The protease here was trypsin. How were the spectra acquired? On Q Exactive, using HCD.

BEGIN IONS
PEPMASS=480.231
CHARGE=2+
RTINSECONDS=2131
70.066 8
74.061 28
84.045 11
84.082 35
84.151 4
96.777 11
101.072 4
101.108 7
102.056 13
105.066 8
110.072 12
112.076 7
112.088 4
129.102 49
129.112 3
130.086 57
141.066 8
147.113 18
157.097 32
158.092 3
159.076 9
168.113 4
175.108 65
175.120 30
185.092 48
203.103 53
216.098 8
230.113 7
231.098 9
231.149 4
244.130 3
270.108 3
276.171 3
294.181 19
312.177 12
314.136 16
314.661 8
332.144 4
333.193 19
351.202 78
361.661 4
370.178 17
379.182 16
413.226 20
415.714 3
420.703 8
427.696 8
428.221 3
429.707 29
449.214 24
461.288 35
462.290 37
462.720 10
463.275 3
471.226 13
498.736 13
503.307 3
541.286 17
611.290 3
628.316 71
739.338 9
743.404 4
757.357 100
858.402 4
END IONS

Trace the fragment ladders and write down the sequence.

Neutral precursor mass: 958.447 Da, from m/z 480.231 at charge 2+.

y series read C-terminus first; origin at water plus a proton (19.018):
y1 175.120: +156.102 = R
y2 312.177: +137.057 = H
y3 413.226: +101.049 = T
y4 541.286: +128.060 = Q
y5 628.316: +87.030 = S
y6 757.357: +129.041 = E
y7 858.402: +101.045 = T
The whole peptide (MH+) lies 101.05 above the last y ion, matching T

b series, read from the N-terminus, starting from a proton (1.007):
b2 203.103: +202.096 = a gap consistent with A + M, or C + V, or T + T
b3 332.144: +129.041 = E

matched_peptide = TTESQTHR; calculated_mass = 958.447 Da.

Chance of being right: 0.99
Annotation:
| m/z | ion |
|---|---|
| 74.061 | a_1 |
| 84.045 | immonium E-H2O |
| 101.072 | immonium Q |
| 102.056 | immonium E |
| 110.072 | immonium H |
| 112.088 | immonium R-NH3 |
| 129.112 | immonium R |
| 158.092 | y_1-NH3 |
| 175.108 | a_2 |
| 175.120 | y_1 |
| 185.092 | b_2-H2O |
| 203.103 | b_2 |
| 216.098 | internal SQ |
| 230.113 | internal QT |
| 231.098 | internal TE |
| 312.177 | y_2 |
| 314.136 | b_3-H2O |
| 314.661 | y_5 2+ |
| 332.144 | b_3 |
| 370.178 | y_6-H2O 2+ |
| 379.182 | y_6 2+ |
| 413.226 | y_3 |
| 420.703 | y_7-H2O 2+ |
| 429.707 | y_7 2+ |
| 471.226 | p-H2O 2+ |
| 541.286 | y_4 |
| 611.290 | y_5-NH3 |
| 628.316 | y_5 |
| 757.357 | y_6 |
| 858.402 | y_7 |